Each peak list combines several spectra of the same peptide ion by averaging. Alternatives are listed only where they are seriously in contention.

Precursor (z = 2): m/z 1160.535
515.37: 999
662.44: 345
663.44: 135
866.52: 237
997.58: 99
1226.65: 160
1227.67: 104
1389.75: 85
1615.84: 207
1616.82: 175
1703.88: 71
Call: ATIANM[Oxidation]SPEYGATMGFFPVDGK
Estimated confidence: 0.90
Could also be: none in contention
Modifications: oxidation on M6 | Formula: C103H154N24O33S2 | Monoisotopic mass: 2319.0552 Da | Share of listed intensity explained: 97%
Matched peaks:
| m/z | ion |
|---|---|
| 515.37 | y5 |
| 662.44 | y6 |
| 866.52 | y8 |
| 1615.84 | y15 |
| 1616.82 | y15 isotope |
| 1226.65 | y12 |
| 663.44 | y6 isotope |
| 1227.67 | y12 isotope |
| 997.58 | y9 |
| 1389.75 | y13 |

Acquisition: Taxon: Zea mays. MS2 fragmentation method: HCD. MS2 resolution: low (0.5 m/z tolerance).